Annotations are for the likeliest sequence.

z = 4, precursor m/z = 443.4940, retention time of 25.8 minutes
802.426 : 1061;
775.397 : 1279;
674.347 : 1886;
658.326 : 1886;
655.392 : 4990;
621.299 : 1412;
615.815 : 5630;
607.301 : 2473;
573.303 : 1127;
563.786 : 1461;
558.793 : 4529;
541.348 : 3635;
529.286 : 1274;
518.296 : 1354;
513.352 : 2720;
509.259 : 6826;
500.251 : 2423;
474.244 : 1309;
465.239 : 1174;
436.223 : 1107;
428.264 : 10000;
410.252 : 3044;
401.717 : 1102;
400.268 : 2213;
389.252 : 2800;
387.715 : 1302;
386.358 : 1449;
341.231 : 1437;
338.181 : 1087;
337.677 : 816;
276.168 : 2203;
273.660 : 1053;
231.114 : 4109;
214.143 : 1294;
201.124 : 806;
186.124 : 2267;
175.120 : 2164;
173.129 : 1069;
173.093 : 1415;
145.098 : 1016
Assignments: 173.129: internal-SI-CO | 175.120: y1 | 201.124: internal-SI | 273.660: y4++ | 338.181: y5++ | 341.231: b3 | 387.715: y6++ | 400.268: a4 | 410.252: b4-H2O | 428.264: b4 | 436.223: y7-NH3++ | 500.251: y8-H2O++ | 509.259: y8++ | 513.352: a5 | 529.286: y4-NH3 | 541.348: b5 | 558.793: y9++ | 607.301: y10-NH3++ | 615.815: y10++ | 655.392: b6 | 658.326: y5-NH3
Peptide: RLASINVENVETNRR (high)
Mods: none; Elemental formula: C72H127N27O25; Precursor mass error: -1.5 ppm; Explained intensity: 67%; Cleavages seen: 9 of 14; Residues the ladder does not order: R1-A3, E8-N9, T12-R14

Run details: Sample conditions: organism: Arabidopsis thaliana; strain: Columbia; material: submerged culture medium; genotype: wild type; medium: B5 liquid medium with 1% sucrose; extract: Lys-C/trypsin digest. Enzymatic digestion was performed using trypsin. Fragment spectra were generated by HCD and measured on Q Exactive.